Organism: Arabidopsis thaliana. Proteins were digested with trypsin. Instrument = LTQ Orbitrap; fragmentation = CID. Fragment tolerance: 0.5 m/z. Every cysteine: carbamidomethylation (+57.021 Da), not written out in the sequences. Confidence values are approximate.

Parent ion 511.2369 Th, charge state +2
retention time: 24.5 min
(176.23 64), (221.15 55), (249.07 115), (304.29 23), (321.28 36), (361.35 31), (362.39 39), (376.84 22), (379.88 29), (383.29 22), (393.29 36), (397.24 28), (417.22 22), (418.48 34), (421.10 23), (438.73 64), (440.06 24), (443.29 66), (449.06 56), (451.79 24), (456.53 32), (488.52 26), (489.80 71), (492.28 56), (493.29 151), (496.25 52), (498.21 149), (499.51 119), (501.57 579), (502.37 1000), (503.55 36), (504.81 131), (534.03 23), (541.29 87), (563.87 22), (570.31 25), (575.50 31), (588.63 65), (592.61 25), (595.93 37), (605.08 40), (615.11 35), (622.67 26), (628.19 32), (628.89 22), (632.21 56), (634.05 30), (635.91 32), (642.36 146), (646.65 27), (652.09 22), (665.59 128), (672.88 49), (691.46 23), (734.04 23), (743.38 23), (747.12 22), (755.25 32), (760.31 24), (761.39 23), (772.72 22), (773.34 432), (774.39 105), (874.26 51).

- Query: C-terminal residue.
  Residue: lysine (K).

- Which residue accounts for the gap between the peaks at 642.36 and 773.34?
  The distance between the peaks is 130.98, which fits the residue mass of methionine (M), 131.04.

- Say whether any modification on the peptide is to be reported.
  None.

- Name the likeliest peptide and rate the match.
  FTMTGYSSK [0.98]

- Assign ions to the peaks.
  221.15 = a2; 249.07 = b2; 321.28 = y3; 502.37 = p-H2O^2+; 541.29 = y5; 642.36 = y6; 760.31 = a7; 773.34 = y7; 774.39 = y7 isotope

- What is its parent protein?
  Phototropin-2 (PHOT2, P93025), residues 155 to 163; number of other genes with the same peptide: 1.

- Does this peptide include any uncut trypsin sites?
  Missed cleavages: none.